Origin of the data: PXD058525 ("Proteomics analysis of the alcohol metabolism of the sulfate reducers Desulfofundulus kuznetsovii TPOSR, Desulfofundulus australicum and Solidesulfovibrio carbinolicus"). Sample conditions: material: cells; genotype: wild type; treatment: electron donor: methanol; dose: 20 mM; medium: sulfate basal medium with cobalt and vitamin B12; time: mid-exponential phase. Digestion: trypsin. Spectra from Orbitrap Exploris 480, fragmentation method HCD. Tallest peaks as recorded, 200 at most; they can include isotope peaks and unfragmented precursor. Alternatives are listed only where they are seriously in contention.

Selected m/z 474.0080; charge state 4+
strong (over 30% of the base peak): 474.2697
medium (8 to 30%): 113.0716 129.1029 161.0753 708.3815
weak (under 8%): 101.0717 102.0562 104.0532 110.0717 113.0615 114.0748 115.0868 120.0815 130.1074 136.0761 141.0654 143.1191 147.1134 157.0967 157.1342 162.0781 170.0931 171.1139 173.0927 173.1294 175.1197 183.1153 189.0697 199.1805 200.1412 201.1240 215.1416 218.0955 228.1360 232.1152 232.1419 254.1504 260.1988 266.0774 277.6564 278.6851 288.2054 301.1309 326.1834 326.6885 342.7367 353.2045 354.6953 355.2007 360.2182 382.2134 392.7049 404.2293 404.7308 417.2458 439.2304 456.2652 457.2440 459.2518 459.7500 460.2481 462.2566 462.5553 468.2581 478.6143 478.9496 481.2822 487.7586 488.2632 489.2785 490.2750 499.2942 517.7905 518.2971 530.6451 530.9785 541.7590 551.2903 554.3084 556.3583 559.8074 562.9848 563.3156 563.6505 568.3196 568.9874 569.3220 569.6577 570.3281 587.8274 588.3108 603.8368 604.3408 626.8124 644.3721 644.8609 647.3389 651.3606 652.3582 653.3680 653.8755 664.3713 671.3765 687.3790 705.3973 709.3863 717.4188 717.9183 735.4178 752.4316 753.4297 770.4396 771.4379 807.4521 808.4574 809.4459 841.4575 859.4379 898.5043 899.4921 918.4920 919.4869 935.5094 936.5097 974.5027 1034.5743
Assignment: GMDGVKVATVQVGPHELR
Match probability: 99%
Mods: none; Share of listed intensity explained: 45%; Bonds covered: 16 of 17
Peak identities: 708.3815 (y6), 129.1029 (internal-GV-28), 161.0753 (a2), 807.4521 (y7), 568.9874 (y16^3+), 651.3606 (y5), 709.3863 (y6 isotope), 459.7500 (y8-17^2+), 569.3220 (y16^3+ isotope), 935.5094 (y8), 653.3680 (y12^2+), 354.6953 (y6^2+), 459.2518 (y8-18^2+), 101.0717 (immonium Q), 189.0697 (b2), 288.2054 (y2), 404.2293 (y7^2+), 569.6577 (y16^3+ 2nd isotope), 143.1191 (internal-VA-28), 326.1834 (y5^2+), 808.4574 (y7 isotope), 175.1197 (y1), 104.0532 (immonium M), 460.2481 (y8-17^2+ isotope), 554.3084 (y4), 173.1294 (internal-TV-28), 652.3582 (y5 isotope), 530.9785 (y15^3+ isotope), 417.2458 (y3), 478.6143 (y13^3+), 603.8368 (y11^2+), 530.6451 (y15^3+), 468.2581 (y8^2+), 201.1240 (internal-TV), 717.4188 (y13^2+), 228.1360 (internal-VQ), 936.5097 (y8 isotope), 517.7905 (y9^2+), 568.3196 (y10^2+), 518.2971 (y9^2+ isotope), 478.9496 (y13^3+ isotope), 717.9183 (y13^2+ isotope), 604.3408 (y11^2+ isotope), 644.3721 (y12-18^2+), 653.8755 (y12^2+ isotope), 110.0717 (immonium H), 102.0562 (immonium E), 277.6564 (y4^2+), 918.4920 (y17^2+), 200.1412 (internal-VQ-28), 559.8074 (y10-17^2+), 355.2007 (y6^2+ isotope), 326.6885 (y5^2+ isotope), 644.8609 (y12-17^2+), 1034.5743 (y9), 254.1504 (internal-VGP), 171.1139 (internal-VA), 404.7308 (y7^2+ isotope), 130.1074 (internal-GV-28 isotope), 162.0781 (a2 isotope), 173.0927 (internal-AT), 859.4379 (b9), 157.0967 (internal-GV), 183.1153 (internal-TV-18)